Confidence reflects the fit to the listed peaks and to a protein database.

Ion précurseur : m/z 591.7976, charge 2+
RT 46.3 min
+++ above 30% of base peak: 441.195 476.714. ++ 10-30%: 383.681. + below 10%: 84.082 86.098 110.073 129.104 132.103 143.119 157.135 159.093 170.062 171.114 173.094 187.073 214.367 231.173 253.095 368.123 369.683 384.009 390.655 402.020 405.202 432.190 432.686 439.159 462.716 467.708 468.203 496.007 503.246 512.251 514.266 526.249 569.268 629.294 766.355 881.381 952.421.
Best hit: REIDDHDAVL - firm
Modifications: none
Theoretical neutral mass: 1181.5677 Da
Precursor error: +11.0 ppm
Backbone bonds with an ion: 6 of 9
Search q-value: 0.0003
Protein: Beta-galactoside alpha-2,6-sialyltransferase 1 (ST6GAL1, P15907)
Location: 200-209
Assigned peaks:
mz,ion
132.103,y1
231.173,y2
514.266,b4
629.294,b5
766.355,b6
383.681,b6++
881.381,b7
441.195,b7++
952.421,b8
476.714,b8++
526.249,b9++
432.190,b7-H2O++
432.686,b7-NH3++
467.708,b8-H2O++
468.203,b8-NH3++
143.119,internal-AV-CO
171.114,internal-AV
187.073,internal-DA
253.095,internal-DH
368.123,internal-DDH
439.159,internal-DHDA
86.098,imm. L/I
110.073,imm. H

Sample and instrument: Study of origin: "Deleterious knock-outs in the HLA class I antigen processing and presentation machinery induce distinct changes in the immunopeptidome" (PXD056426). Sample: Homo sapiens. Conditions of this sample: strain: HAP1; material: cultured cells; extract: HLA class I immunopeptides (W6/32 immunoprecipitation). Enzyme: none (no digestion step). Note that the data were acquired on Q Exactive HF with HCD fragmentation.